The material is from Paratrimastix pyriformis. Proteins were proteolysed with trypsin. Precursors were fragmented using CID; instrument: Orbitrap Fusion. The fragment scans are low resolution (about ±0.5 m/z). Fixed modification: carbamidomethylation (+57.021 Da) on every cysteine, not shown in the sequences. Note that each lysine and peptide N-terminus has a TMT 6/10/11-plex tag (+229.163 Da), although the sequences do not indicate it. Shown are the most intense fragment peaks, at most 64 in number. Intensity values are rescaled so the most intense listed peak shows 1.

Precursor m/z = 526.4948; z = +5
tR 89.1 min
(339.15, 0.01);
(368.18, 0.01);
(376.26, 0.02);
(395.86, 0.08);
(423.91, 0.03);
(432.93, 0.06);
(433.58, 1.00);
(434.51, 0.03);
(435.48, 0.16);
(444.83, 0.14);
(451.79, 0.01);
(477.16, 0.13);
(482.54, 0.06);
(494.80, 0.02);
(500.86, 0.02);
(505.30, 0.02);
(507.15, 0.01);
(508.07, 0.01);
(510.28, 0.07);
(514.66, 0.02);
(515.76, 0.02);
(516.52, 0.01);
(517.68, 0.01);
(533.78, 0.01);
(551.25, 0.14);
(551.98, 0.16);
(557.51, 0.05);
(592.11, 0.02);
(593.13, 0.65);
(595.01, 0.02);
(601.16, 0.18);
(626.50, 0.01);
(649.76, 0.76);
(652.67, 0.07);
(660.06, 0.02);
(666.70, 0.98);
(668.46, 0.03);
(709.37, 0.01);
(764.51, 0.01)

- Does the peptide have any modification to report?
  Nope.

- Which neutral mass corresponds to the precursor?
  Mass (neutral) 2627.438 Da, computed as (m/z − 1.00728) × 5.

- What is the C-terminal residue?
  Lysine, i.e. K.

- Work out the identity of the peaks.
  376.26 y1, 551.25 y7++, 601.16 y8++, 649.76 y9++, 433.58 y9+++, 423.91 b5++, 557.51 b8++, 593.13 b9++, 395.86 b9+++, 666.70 b10++, 444.83 b10+++, 477.16 b11+++

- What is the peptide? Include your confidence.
  EVNHHPVAAFPVAQHLFEK
Assignment confidence: 0.99

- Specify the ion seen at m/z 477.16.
  Identity of m/z 477.16: b11+++ - the first 11 residues (EVNHHPVAAFP), charge 3+.

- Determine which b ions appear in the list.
  b5, b8, b9, b10 and b11.

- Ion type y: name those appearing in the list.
  y1, y7, y8 and y9.